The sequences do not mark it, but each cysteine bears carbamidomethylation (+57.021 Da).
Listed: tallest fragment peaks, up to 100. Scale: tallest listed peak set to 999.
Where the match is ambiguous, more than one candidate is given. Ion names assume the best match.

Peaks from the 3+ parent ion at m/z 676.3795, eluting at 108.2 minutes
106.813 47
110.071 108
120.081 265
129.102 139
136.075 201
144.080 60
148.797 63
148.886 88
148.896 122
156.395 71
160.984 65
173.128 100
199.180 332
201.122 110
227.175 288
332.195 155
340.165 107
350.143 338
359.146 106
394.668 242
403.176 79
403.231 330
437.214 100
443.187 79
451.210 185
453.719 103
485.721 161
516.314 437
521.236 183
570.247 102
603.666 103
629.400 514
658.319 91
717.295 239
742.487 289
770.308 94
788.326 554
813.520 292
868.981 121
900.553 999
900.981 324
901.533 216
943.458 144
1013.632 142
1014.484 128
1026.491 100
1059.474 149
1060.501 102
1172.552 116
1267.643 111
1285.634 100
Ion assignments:
332.195  y3 +NAK
403.231  y4 +A
516.314  y5 +L
629.400  y6 +L
742.487  y7 +L
813.520  y8 +A
900.553  y9 +S
1013.632  y10 +I
900.981  y19(2+)
227.175  b2 +LL
943.458  b10
1014.484  b11 +A
1285.634  b14 +ISA
129.102  y1-18
201.122  y2-17
868.981  y19-64(2+)
1267.643  b14-18
199.180  a2
First choice: LLPGGGATEM[+15.9949]AISALLLANAK - high
Mods: oxidation on M10
Formula: C89H155N23O28S
Calculated mass: 2026.1133 Da
Share of listed intensity explained: 51%
Bond coverage: 10 of 20
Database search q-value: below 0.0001
Protein match: T-complex protein 1 subunit gamma (TGME49_205440, S8GDS3)
Neutral mass: 2026.117 Da
Order not shown by the fragments: P3-M10, N19-K21

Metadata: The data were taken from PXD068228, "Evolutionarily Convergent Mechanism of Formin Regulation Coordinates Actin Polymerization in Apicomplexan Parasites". The biological material was derived from Toxoplasma gondii ME49. Protease: trypsin. The instrument was Orbitrap Eclipse.